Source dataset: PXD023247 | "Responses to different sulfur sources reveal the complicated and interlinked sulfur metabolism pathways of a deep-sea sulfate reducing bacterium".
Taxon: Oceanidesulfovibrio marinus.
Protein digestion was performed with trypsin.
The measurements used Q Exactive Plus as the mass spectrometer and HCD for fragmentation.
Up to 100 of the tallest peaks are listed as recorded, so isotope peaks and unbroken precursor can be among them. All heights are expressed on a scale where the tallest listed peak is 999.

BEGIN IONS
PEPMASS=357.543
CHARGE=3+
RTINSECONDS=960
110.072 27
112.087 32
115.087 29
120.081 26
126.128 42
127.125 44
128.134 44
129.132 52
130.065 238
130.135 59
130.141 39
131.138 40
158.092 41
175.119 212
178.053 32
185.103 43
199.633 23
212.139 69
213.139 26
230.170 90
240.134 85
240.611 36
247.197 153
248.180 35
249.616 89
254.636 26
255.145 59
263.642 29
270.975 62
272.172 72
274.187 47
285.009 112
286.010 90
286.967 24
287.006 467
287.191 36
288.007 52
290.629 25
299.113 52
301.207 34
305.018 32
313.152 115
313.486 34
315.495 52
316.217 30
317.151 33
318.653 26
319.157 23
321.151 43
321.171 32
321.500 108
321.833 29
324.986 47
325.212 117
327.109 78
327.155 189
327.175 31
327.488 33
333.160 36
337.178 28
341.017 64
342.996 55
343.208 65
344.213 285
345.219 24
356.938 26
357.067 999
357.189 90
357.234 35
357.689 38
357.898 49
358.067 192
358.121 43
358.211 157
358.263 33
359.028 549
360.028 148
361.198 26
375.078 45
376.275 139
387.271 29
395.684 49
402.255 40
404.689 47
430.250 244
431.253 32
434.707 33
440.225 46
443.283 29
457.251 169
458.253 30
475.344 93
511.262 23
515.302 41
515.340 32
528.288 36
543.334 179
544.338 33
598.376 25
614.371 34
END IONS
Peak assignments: 112.087 (imm(R-NH3)), 126.128 (reporter), 127.125 (reporter), 128.134 (reporter), 129.132 (reporter), 130.135 (reporter), 130.141 (reporter), 131.138 (reporter), 158.092 (y1-NH3), 175.119 (y1), 230.170 (whole tag), 255.145 (y2-NH3), 272.172 (y2), 301.207 (b1), 343.208 (y3), 402.255 (a2), 430.250 (b2), 431.253 (b2 isotope), 440.225 (y4-NH3), 457.251 (y4), 458.253 (y4 isotope), 511.262 (y5-NH3), 515.340 (a3), 528.288 (y5), 543.334 (b3), 544.338 (b3 isotope), 614.371 (b4)
Plausible peptides: {"(tmt)-AELANAPR": 0.99}
Mods: a TMT 6/10/11-plex tag on the N-terminus
Explained intensity: 22%
Bonds covered: 7 of 7
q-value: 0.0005
Source protein: Threonine synthase (thrC, A0A6P1ZHD2)
Protein's organism: Oceanidesulfovibrio marinus
Residues the ladder does not order: none